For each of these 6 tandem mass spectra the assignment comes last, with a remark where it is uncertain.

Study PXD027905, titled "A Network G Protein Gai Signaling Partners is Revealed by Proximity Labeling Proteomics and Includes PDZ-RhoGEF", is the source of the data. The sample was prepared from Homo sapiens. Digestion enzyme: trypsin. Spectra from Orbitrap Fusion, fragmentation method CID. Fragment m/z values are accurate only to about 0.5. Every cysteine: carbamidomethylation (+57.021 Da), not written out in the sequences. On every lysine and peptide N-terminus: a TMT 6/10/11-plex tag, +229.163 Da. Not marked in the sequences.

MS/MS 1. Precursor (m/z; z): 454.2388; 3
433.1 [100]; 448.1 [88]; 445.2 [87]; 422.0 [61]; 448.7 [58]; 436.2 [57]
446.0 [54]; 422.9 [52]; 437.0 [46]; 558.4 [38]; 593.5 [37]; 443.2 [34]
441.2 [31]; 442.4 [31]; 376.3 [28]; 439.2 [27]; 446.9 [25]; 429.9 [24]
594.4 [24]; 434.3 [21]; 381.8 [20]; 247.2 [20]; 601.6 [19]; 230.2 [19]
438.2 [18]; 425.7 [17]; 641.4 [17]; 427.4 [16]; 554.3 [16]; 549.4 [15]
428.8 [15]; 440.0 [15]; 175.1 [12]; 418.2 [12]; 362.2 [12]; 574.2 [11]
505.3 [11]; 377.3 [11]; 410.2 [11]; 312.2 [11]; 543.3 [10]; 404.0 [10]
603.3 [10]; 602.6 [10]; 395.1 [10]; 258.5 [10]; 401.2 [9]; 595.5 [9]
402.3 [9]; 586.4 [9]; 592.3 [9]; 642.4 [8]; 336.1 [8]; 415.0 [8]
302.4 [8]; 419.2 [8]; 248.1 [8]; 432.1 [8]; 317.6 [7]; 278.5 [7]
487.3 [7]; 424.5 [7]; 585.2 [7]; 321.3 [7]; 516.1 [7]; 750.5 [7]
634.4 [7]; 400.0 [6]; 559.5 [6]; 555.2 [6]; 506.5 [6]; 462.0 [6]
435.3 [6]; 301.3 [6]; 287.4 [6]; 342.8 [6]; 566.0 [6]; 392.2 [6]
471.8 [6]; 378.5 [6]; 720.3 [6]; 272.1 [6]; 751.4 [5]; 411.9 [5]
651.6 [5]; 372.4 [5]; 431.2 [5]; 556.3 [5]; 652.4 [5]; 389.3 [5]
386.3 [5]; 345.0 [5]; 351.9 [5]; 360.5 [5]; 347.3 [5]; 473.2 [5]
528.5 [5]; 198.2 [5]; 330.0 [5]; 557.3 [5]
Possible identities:
- TSSSQSLEHR (confidence 99%)
Matched peaks:
175.1: y(1)
312.2: y(2)
441.2: y(3)
554.3: y(4)
641.4: y(5)
428.8: y(7) 2+
418.2: b(2)
505.3: b(3)
592.3: b(4)
720.3: b(5)
555.2: y(4) isotope
642.4: y(5) isotope

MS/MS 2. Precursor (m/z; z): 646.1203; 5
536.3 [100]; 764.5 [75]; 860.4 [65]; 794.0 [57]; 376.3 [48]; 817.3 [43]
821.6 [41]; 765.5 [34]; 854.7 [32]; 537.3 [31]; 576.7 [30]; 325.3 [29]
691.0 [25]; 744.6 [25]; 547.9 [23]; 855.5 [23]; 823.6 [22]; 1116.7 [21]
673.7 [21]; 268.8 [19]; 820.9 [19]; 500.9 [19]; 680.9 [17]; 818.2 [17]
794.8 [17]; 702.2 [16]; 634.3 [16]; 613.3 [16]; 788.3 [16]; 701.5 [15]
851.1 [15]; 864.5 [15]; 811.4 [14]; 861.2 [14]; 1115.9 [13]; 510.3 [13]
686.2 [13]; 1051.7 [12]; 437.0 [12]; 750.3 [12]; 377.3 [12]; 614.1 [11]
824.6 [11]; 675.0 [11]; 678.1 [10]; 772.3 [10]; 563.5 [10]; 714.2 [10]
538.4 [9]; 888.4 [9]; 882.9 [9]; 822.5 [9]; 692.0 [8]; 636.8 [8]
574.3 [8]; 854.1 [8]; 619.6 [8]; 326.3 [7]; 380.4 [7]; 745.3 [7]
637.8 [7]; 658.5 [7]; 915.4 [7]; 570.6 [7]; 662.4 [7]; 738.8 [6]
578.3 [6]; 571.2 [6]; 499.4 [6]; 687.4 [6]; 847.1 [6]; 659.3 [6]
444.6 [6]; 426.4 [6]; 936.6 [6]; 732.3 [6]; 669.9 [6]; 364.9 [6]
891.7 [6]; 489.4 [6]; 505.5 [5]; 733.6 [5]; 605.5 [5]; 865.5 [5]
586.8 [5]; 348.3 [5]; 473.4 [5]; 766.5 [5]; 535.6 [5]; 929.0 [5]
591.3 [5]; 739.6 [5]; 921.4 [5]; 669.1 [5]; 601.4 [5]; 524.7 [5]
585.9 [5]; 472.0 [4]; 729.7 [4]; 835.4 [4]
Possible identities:
- TSAAQAIHPGCGFLSENMEFAELCK (confidence 99%)
Matched peaks:
376.3: y(1)
536.3: y(2)
268.8: y(2) 2+
325.3: y(3) 2+
563.5: y(7) 2+
750.3: y(10) 2+
794.0: y(11) 2+
823.6: y(19) 3+
489.4: b(3)
691.0: b(12) 2+
764.5: b(13) 2+
820.9: b(14) 2+
864.5: b(15) 2+
929.0: b(16) 2+
1051.7: b(18) 2+
1115.9: b(19) 2+
377.3: y(1) isotope
537.3: y(2) isotope

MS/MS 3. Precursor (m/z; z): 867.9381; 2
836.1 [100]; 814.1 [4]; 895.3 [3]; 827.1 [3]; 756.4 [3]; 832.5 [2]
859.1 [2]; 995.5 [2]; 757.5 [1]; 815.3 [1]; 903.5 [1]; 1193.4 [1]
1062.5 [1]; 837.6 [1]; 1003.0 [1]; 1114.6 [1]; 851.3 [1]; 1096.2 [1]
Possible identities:
- SGGSSQVYFM[+15.9949]TLGR (confidence 60%)
Matched peaks:
832.5: b(7)

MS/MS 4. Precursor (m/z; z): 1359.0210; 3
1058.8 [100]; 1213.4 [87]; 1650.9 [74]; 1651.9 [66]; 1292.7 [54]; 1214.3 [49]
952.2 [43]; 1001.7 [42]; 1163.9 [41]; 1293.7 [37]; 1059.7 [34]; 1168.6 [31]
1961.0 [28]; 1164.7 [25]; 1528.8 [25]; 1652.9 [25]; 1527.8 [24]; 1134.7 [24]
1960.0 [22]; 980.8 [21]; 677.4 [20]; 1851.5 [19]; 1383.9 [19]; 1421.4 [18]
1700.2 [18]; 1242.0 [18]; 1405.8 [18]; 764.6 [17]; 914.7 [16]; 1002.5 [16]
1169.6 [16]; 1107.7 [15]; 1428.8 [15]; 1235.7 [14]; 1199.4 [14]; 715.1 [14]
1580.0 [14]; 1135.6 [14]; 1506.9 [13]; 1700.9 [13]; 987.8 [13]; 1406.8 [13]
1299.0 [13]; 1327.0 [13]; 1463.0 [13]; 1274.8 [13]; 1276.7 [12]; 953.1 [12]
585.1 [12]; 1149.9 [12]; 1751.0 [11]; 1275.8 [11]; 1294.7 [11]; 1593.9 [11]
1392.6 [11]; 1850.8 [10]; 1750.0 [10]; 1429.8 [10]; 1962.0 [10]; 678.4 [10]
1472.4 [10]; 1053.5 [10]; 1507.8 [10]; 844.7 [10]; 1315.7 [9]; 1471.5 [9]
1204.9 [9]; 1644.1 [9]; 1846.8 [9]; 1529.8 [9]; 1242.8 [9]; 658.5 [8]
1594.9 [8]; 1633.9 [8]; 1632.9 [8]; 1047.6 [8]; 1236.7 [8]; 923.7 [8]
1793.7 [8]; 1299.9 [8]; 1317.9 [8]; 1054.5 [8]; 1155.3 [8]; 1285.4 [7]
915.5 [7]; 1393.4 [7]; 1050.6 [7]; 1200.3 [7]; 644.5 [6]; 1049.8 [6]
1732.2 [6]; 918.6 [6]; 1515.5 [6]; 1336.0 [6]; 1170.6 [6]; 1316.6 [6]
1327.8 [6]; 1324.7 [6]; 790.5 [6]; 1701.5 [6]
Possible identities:
- ALEHCGGVDFLVCSAGVNPLVGSTLGTSEQIWDK (confidence 99%)
Matched peaks:
677.4: y(3)
790.5: y(4)
918.6: y(5)
1047.6: y(6)
1134.7: y(7)
1235.7: y(8)
1292.7: y(9)
1405.8: y(10)
1506.9: y(11)
1593.9: y(12)
1650.9: y(13)
1750.0: y(14)
1960.0: y(16)
980.8: y(16) 2+
1274.8: y(22) 2+
1053.5: b(8)
1168.6: b(9)
585.1: b(9) 2+
1315.7: b(10)
658.5: b(10) 2+
1428.8: b(11)
715.1: b(11) 2+
1527.8: b(12)
764.6: b(12) 2+
844.7: b(13) 2+
923.7: b(15) 2+
952.2: b(16) 2+
1001.7: b(17) 2+
1058.8: b(18) 2+
1163.9: b(20) 2+
1213.4: b(21) 2+
1242.0: b(22) 2+
1285.4: b(23) 2+
1336.0: b(24) 2+
1471.5: b(27) 2+
1700.2: b(31) 2+
1850.8: b(33) 2+
1632.9: y(13)-H2O
1049.8: b(18)-H2O 2+
678.4: y(3) isotope
1054.5: b(8) isotope
1135.6: y(7) isotope
1169.6: b(9) isotope
1236.7: y(8) isotope
1293.7: y(9) isotope
1316.6: b(10) isotope
1406.8: y(10) isotope
1429.8: b(11) isotope
1507.8: y(11) isotope
1528.8: b(12) isotope
1594.9: y(12) isotope
1633.9: y(13)-H2O isotope
1651.9: y(13) isotope
1751.0: y(14) isotope
1961.0: y(16) isotope

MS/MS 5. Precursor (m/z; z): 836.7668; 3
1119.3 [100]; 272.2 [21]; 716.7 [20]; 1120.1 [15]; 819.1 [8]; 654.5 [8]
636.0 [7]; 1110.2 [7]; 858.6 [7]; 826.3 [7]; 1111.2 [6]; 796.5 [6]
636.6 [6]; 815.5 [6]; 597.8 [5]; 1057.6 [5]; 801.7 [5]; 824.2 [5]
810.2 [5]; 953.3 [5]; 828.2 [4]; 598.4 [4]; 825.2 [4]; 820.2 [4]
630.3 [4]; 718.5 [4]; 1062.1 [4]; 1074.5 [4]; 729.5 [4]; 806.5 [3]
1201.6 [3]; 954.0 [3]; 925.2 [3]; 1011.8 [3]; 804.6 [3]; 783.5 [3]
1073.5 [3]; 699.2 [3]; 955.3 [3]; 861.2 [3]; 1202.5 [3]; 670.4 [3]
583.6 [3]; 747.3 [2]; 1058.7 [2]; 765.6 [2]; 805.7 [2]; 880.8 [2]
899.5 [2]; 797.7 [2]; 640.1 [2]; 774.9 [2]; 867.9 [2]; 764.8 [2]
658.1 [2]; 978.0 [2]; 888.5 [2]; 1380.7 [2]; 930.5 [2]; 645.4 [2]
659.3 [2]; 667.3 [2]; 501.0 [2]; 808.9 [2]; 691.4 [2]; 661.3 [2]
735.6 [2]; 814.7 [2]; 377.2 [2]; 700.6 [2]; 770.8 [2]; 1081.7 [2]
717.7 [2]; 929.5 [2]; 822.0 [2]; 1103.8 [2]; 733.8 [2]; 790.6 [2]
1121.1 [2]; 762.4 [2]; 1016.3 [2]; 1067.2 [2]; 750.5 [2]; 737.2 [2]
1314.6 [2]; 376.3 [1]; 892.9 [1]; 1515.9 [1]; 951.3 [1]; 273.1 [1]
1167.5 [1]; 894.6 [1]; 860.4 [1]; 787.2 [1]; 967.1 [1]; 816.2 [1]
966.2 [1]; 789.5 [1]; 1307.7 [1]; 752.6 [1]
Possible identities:
- TLGEIDAQHIQGVQETATDPR (confidence 99%)
Matched peaks:
272.2: y(2)
1073.5: y(10)
1201.6: y(11)
658.1: y(12) 2+
630.3: b(4)
858.6: b(6)
1057.6: b(8)
654.5: b(10) 2+
718.5: b(11) 2+
796.5: b(13) 2+
925.2: b(15) 2+
1119.3: b(19) 2+
1058.7: b(8) isotope
1202.5: y(11) isotope

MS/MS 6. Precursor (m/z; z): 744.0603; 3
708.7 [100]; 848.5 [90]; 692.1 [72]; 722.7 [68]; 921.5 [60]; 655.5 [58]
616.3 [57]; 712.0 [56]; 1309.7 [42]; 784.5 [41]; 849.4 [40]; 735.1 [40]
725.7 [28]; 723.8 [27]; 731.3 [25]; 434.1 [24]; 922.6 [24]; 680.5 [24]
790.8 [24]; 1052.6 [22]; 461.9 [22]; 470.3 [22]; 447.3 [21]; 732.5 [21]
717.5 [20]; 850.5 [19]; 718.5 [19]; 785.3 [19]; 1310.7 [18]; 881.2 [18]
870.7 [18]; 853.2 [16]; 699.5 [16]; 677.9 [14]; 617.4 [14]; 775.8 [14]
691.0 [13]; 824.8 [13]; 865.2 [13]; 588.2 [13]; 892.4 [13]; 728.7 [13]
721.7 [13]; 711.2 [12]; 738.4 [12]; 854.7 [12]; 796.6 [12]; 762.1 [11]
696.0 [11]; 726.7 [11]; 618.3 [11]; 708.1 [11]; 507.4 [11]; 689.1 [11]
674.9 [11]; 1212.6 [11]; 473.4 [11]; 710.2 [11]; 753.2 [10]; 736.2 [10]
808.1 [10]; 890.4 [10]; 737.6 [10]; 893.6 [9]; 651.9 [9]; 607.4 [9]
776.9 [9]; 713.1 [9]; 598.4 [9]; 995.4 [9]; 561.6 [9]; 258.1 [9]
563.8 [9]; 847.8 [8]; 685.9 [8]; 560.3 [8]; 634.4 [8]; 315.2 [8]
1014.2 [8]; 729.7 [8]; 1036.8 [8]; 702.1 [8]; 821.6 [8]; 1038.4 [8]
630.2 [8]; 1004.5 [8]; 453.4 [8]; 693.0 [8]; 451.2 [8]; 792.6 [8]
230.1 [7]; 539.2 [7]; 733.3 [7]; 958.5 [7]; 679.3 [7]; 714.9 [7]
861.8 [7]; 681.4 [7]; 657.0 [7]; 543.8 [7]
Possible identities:
- AESVPAHPCGFPAPLPPTR (confidence 99%)
Matched peaks:
470.3: y(4)
680.5: y(6)
848.5: y(8)
1052.6: y(10)
1212.6: y(11)
1309.7: y(12)
655.5: y(12) 2+
808.1: y(15) 2+
539.2: y(15) 3+
616.3: b(4)
784.5: b(6)
921.5: b(7)
692.1: b(11) 2+
775.8: b(13) 2+
881.2: b(15) 2+
714.9: y(13)-H2O 2+
731.3: b(12)-H2O 2+
738.4: p-H2O 3+
617.4: b(4) isotope
681.4: y(6) isotope
785.3: b(6) isotope
849.4: y(8) isotope
922.6: b(7) isotope
1310.7: y(12) isotope